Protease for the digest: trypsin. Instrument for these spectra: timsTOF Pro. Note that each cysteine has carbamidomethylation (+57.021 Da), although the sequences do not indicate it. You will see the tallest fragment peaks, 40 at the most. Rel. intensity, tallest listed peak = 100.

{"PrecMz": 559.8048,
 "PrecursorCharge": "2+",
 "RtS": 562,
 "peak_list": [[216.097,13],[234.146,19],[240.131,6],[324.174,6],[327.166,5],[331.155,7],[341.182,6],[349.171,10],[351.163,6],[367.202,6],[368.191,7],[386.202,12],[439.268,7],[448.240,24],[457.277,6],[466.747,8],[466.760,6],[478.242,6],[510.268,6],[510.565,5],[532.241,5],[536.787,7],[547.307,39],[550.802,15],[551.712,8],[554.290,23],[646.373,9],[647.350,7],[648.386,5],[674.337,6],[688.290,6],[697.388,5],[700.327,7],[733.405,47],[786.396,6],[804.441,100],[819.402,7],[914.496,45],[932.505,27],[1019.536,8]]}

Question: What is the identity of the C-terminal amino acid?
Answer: Lysine [K].

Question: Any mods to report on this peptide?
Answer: Nope.

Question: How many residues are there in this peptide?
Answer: 11 residues in total.

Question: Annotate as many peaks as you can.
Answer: 234.146 = y2, 349.171 = y3, 448.240 = y4, 547.307 = y5, 646.373 = y6, 733.405 = y7, 367.202 = y7^2, 804.441 = y8, 932.505 = y9, 466.760 = y9^2, 1019.536 = y10, 510.268 = y10^2, 386.202 = b4, 331.155 = y3-H2O, 914.496 = y9-H2O, 368.191 = b4-H2O, 554.290 = b6-H2O, 550.802 = p-H2O^2, 216.097 = int. SQ

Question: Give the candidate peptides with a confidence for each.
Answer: VSQASVVVDSK (prob. 99%)